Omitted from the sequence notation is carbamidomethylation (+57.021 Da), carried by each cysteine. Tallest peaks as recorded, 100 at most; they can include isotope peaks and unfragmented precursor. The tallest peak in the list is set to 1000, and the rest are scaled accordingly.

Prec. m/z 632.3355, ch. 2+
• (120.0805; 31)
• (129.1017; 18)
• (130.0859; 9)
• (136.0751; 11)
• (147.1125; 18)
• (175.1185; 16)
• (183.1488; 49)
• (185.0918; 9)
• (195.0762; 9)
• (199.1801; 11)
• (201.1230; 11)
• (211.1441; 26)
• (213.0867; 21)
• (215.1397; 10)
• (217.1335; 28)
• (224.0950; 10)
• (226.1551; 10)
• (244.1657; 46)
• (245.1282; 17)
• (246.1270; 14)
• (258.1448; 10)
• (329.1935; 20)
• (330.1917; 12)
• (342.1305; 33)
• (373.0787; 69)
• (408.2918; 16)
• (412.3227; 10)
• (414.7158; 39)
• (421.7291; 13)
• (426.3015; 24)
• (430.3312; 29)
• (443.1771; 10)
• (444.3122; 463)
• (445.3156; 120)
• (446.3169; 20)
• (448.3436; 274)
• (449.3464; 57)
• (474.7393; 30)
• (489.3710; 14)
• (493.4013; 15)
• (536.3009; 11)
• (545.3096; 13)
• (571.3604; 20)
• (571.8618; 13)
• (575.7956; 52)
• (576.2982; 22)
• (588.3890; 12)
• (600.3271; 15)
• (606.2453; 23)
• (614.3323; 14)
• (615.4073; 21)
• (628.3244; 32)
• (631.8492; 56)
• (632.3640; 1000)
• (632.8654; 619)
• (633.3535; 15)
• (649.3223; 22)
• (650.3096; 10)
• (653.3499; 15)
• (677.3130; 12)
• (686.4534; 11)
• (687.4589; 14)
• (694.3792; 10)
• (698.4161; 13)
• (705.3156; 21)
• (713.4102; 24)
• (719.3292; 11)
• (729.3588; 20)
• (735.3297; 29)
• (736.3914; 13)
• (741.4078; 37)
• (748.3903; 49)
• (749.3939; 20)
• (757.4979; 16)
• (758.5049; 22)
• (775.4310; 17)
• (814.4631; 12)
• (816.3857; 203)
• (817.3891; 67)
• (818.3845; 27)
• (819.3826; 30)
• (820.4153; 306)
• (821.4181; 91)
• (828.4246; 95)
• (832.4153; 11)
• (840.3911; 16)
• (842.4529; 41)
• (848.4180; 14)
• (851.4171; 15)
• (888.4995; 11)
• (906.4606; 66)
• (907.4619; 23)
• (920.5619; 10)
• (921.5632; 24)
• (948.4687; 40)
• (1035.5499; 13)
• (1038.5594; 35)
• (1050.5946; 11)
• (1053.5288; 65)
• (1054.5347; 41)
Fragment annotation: 906.4606 -> y8, 1053.5288 -> y9, 575.7956 -> y10++, 183.1488 -> a2, 748.3903 -> y6, 1054.5347 -> y9 M+1, 120.0805 -> Imm-F, 211.1441 -> b2, 907.4619 -> y8 M+1, 576.2982 -> y10++ M+1, 749.3939 -> y6 M+1, 147.1125 -> y1, 129.1017 -> y1-H2O, 536.3009 -> y4, 832.4153 -> y7-NH3, 258.1448 -> y2-H2O, 130.0859 -> y1-NH3
Candidate: LPFGTPDFIEK
Reliability: 0.90
Other contenders: none found
Chemical formula: C61H90N12O17; Error: +1.4 ppm; Source protein: Tetracyclin repressor-like C-terminal domain-containing protein (Rv0258c, P95215); Residues: 21-31; Organism: Mycobacterium tuberculosis; Neutral mass: 1262.656 Da

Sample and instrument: The sample was taken from Mycobacterium tuberculosis H37Rv. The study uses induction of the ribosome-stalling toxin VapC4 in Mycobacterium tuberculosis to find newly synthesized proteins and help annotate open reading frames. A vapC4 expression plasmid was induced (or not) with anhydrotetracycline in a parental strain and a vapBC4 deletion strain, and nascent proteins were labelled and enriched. Digestion of the proteins employed trypsin. The instrument was Orbitrap Eclipse.